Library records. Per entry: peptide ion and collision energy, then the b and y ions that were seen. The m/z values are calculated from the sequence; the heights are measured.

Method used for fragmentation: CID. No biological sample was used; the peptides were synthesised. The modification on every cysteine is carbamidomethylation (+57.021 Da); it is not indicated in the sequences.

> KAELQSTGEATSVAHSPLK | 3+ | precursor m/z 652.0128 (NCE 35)
(1373.691, 7) "b14";(1302.654, 3) "b13";(1203.585, 3) "b12";(1196.627, 5) "y12";
(1116.553, 5) "b11";(1015.505, 18) "b10";(1010.563, 10) "y10";(944.468, 22) "b9";
(939.526, 27) "y9";(913.468, 100) "y18++";(904.463, 72) "b18++";(877.950, 23) "y17++";
(847.921, 97) "b17++";(838.478, 48) "y8";(815.426, 8) "b8";(813.428, 27) "y16++";
(799.394, 30) "b16++";(758.404, 13) "b7";(756.886, 20) "y15++";(755.878, 32) "b15++";
(751.446, 27) "y7";(692.857, 18) "y14++";(687.349, 5) "b14++";(657.357, 3) "b6";
(602.296, 5) "b12++";(598.817, 7) "y12++";(581.341, 35) "y5";(570.325, 15) "b5";
(558.780, 15) "b11++";(508.256, 8) "b10++";(505.785, 20) "y10++";(472.738, 3) "b9++";
(470.267, 18) "y9++";(444.282, 37) "y4";(442.266, 10) "b4";(419.743, 13) "y8++";
(408.217, 2) "b8++";(376.227, 8) "y7++";(357.250, 23) "y3";(329.182, 5) "b3";
(326.692, 5) "y6++";(291.174, 3) "y5++";(260.197, 3) "y2";(200.139, 2) "b2"

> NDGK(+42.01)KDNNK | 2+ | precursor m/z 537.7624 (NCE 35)
(928.412, 8) "b8";(845.448, 12) "y7";(814.369, 5) "b7";(788.426, 4) "y6";
(700.326, 21) "b6";(618.321, 15) "y5";(585.299, 2) "b5";(490.226, 17) "y4";
(480.741, 21) "y8++";(464.710, 3) "b8++";(457.204, 8) "b4";(423.227, 100) "y7++";
(407.688, 2) "b7++";(394.717, 2) "y6++";(375.199, 23) "y3";(287.099, 2) "b3";
(261.156, 9) "y2";(230.077, 7) "b2";(229.106, 1) "b4++"

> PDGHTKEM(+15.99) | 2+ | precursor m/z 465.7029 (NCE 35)
(833.346, 17) "y7";(765.353, 7) "b7";(718.319, 24) "y6";(661.297, 10) "y5";
(636.310, 24) "b6";(524.238, 34) "y4";(423.191, 17) "y3";(417.177, 72) "y7++";
(407.167, 17) "b4";(383.180, 41) "b7++";(359.663, 100) "y6++";(331.152, 28) "y5++";
(295.096, 10) "y2";(270.108, 7) "b3";(213.087, 14) "b2";(166.053, 21) "y1"

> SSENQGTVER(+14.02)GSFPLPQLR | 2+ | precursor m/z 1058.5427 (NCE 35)
(1941.966, 14) "b18";(1828.882, 3) "b17";(1603.771, 51) "b15";(1393.634, 29) "b13";
(1313.732, 2) "y11";(1246.566, 13) "b12";(1184.690, 13) "y10";(1159.534, 5) "b11";
(1102.512, 10) "b10";(1014.573, 94) "y9";(971.487, 16) "b18++";(957.552, 14) "y8";
(932.396, 1) "b9";(914.945, 7) "b17++";(906.989, 100) "y16++";(870.520, 46) "y7";
(850.916, 3) "b16++";(849.968, 10) "y15++";(803.353, 5) "b8";(785.939, 11) "y14++";
(757.428, 5) "y13++";(745.847, 4) "b14++";(723.451, 49) "y6";(706.904, 6) "y12++";
(704.285, 2) "b7";(697.321, 1) "b13++";(657.370, 3) "y11++";(626.398, 2) "y5";
(623.787, 3) "b12++";(592.849, 43) "y10++";(546.215, 4) "b5";(513.314, 31) "y4";
(418.157, 2) "b4"

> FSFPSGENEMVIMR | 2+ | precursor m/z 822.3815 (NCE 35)
(1496.687, 1) "y13";(1469.644, 3) "b13";(1409.655, 2) "y12";(1338.604, 3) "b12";
(1262.587, 30) "y11";(1225.519, 6) "b11";(1165.534, 6) "y10";(1126.451, 1) "b10";
(1078.502, 8) "y9";(1021.481, 3) "y8";(995.411, 3) "b9";(892.438, 8) "y7";
(778.395, 9) "y6";(752.325, 4) "b7";(748.847, 3) "y13++";(705.331, 58) "y12++";
(649.352, 5) "y5";(631.797, 100) "y11++";(623.282, 3) "b6";(566.261, 2) "b5";
(518.312, 5) "y4";(511.244, 1) "y8++";(419.243, 10) "y3";(306.159, 6) "y2"

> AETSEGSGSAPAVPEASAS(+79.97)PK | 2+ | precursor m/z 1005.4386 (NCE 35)
(1492.668, 5) "y16";(1441.644, 3) "b16";(1435.646, 3) "y15";(1370.607, 1) "b15";
(1348.614, 8) "y14";(1291.593, 6) "y13";(1241.564, 1) "b14";(1204.561, 14) "y12";
(1144.512, 29) "b13";(1133.524, 90) "y11";(1045.443, 3) "b12";(1036.471, 6) "y10";
(974.406, 28) "b11";(969.920, 4) "y20++";(965.434, 16) "y9";(905.399, 4) "y19++";
(877.353, 22) "b10";(866.366, 100) "y8";(854.875, 4) "y18++";(811.359, 2) "y17++";
(806.316, 7) "b9";(769.313, 4) "y7";(719.284, 2) "b8";(662.263, 2) "b7";
(640.270, 3) "y6";(602.784, 1) "y12++";(569.233, 3) "y5";(518.209, 1) "b5";
(482.201, 1) "y4"

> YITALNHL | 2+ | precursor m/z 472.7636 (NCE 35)
(781.457, 1) "y7";(668.373, 100) "y6";(567.325, 10) "y5";(562.324, 3) "b5";
(496.288, 9) "y4";(449.239, 4) "b4";(407.216, 3) "b7++";(383.204, 6) "y3";
(378.202, 6) "b3";(334.690, 2) "y6++";(277.155, 32) "b2"